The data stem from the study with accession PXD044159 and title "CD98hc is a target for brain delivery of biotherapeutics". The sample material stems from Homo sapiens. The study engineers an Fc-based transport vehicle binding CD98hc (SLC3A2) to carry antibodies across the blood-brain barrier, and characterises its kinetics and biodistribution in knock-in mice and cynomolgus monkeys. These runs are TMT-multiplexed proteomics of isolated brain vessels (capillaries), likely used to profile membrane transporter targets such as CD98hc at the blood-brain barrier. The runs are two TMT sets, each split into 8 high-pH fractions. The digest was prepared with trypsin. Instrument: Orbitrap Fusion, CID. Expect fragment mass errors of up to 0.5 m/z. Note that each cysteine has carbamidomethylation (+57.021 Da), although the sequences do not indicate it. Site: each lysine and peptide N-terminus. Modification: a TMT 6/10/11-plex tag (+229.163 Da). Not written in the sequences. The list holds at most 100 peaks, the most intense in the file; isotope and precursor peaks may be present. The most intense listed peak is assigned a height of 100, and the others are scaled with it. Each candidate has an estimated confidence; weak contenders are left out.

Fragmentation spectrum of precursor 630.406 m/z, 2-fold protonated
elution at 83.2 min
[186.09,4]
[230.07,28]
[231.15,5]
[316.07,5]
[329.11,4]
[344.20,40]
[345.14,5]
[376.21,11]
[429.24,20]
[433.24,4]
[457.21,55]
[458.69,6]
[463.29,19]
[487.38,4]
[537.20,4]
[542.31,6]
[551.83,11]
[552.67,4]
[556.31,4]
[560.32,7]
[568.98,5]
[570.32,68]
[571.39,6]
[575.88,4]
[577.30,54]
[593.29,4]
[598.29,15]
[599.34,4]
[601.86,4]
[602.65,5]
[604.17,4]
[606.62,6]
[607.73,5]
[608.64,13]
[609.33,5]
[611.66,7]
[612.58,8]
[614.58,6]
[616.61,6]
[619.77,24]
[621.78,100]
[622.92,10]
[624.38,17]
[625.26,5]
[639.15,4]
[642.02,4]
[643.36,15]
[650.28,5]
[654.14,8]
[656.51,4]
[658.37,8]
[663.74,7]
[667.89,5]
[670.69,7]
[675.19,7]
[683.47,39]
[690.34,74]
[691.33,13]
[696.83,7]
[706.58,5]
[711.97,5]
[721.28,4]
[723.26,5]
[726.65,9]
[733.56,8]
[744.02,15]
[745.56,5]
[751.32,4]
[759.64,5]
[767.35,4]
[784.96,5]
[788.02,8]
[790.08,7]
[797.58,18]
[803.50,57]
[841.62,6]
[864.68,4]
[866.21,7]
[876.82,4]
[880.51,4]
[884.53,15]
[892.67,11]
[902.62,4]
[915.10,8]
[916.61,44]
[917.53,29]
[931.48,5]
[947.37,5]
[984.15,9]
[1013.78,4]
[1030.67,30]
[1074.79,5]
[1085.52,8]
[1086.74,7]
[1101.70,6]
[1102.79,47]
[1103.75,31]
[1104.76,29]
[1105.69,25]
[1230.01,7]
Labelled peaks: 376.21 (y1), 463.29 (y2), 577.30 (y3), 690.34 (y4), 803.50 (y5), 916.61 (y6), 344.20 (b1), 457.21 (b2), 570.32 (b3), 683.47 (b4), 797.58 (b5), 884.53 (b6), 560.32 (y3-NH3), 429.24 (a2), 542.31 (a3), 621.78 (parent-H2O^2), 571.39 (b3 13C), 691.33 (y4 13C), 917.53 (y6 13C)
Leading candidate: NLILNSK
Estimated confidence: 99%
Mods: only the fixed ones | Theoretical neutral mass: 1258.8015 Da | Backbone bonds with an ion: 6 of 6 | Order not shown by the fragments: none